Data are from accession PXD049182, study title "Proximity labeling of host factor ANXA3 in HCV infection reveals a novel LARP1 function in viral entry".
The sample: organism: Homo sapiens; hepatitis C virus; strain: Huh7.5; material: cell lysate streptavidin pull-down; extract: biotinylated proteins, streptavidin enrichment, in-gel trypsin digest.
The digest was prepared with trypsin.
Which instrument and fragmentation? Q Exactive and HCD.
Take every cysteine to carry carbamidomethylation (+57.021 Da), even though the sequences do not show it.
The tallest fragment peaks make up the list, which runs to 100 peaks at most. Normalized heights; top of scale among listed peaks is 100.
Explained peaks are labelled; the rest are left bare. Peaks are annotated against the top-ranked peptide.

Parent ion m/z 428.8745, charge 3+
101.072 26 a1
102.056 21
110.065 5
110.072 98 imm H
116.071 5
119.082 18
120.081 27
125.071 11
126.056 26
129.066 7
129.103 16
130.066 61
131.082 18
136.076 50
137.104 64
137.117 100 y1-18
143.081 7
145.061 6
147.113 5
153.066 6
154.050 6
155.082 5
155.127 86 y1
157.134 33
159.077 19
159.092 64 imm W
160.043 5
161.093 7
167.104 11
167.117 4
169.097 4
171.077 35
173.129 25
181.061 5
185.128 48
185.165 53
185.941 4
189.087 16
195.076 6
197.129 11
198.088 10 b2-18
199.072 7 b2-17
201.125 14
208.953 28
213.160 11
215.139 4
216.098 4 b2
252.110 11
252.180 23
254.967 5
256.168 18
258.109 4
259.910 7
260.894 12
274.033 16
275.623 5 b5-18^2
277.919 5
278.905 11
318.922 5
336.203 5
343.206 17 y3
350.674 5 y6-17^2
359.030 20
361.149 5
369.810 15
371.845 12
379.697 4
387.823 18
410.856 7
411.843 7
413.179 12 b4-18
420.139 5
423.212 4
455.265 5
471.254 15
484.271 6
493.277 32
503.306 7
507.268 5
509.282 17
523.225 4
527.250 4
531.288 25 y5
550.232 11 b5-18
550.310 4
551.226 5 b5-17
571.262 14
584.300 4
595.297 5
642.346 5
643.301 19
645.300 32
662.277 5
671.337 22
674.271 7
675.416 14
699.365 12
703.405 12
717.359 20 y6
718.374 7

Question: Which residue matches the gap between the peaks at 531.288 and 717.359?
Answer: The spacing of 186.071 matches tryptophan (W), whose residue mass is 186.079.

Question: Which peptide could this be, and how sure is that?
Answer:
* QSTNHWTSSTK(+8.01) (99%)

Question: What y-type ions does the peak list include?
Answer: y1, y3, y5 and y6.

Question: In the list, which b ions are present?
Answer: b2.